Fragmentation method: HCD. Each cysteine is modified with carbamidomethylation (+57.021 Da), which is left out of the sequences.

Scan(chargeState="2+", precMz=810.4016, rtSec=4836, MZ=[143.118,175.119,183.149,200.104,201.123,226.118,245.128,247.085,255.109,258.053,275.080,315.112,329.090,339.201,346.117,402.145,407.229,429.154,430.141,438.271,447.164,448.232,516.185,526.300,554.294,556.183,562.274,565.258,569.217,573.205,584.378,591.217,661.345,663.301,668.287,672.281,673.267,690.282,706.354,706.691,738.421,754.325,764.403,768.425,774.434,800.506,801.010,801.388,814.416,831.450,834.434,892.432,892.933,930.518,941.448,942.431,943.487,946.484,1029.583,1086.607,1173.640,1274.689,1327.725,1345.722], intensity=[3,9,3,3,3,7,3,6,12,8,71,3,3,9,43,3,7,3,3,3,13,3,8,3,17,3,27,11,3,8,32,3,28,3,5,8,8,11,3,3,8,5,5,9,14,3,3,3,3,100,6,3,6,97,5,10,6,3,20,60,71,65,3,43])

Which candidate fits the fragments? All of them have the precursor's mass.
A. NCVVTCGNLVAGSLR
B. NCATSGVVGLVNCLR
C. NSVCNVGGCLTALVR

B, NCATSGVVGLVNCLR. Matched ions (b and y): 3 for A, 17 for B and 1 for C.

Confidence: high
Peak identities: 175.119 (y1), 247.085 (a2), 258.053 (b2-17), 275.080 (b2), 329.090 (b3-17), 346.117 (b3), 429.154 (b4-18), 430.141 (b4-17), 447.164 (b4), 448.232 (y3), 516.185 (b5-18), 562.274 (y4), 573.205 (b6-18), 591.217 (b6), 661.345 (y5), 672.281 (b7-18), 673.267 (b7-17), 690.282 (b7), 774.434 (y6), 814.416 (y7-17), 831.450 (y7), 930.518 (y8), 941.448 (b10-18), 942.431 (b10-17), 1029.583 (y9), 1086.607 (y10), 1173.640 (y11), 1274.689 (y12), 1327.725 (y13-18), 1345.722 (y13)